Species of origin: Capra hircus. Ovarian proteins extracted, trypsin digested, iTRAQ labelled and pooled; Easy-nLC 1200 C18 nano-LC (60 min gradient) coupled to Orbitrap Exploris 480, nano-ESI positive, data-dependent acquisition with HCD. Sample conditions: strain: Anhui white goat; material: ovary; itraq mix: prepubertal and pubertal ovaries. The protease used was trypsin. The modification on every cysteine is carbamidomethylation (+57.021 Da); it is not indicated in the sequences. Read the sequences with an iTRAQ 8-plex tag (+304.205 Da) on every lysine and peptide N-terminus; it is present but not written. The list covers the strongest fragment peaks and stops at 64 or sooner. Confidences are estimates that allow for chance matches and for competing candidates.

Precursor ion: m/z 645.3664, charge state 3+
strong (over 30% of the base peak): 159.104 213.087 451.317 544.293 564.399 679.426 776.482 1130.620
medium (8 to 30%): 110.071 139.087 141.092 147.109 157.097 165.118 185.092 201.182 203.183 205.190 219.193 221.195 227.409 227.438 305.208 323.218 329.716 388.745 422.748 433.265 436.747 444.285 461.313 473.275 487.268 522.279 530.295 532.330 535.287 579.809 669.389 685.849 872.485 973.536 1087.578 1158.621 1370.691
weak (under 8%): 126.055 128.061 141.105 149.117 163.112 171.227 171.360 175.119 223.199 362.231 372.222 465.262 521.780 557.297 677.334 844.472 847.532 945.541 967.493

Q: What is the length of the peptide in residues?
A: It contains 12 residues.

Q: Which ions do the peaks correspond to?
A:
| m/z | ion |
|---|---|
| 185.092 | int. PD-28 |
| 213.087 | int. PD |
| 372.222 | b4^2+ |
| 388.745 | y4^2+ |
| 436.747 | b5^2+ |
| 451.317 | y1 |
| 461.313 | b1 |
| 487.268 | b6^2+ |
| 535.287 | b7-18^2+ |
| 544.293 | b7^2+ |
| 564.399 | y2 |
| 579.809 | b8^2+ |
| 669.389 | b3-17 |
| 677.334 | b10-17^2+ |
| 679.426 | y3 |
| 685.849 | b10^2+ |
| 776.482 | y4 |
| 872.485 | b5 |
| 945.541 | a6 |
| 973.536 | b6 |
| 1087.578 | b7 |
| 1130.620 | a8 |
| 1158.621 | b8 |
| 1370.691 | b10 |

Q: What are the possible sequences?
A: RPQGETNAPDLK
P(correct): 0.99

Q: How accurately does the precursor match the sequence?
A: The theoretical m/z is 645.3687, which gives an error of -3.6 ppm.

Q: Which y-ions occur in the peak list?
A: y1, y2, y3 and y4.

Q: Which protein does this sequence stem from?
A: Nidogen-2 (A0A8C2NTB4), residues 485 to 496 (shared; other genes: 7).

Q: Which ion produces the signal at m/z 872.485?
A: The annotation at m/z 872.485 is b5, which stands for the first 5 residues (RPQGE), charge 1+.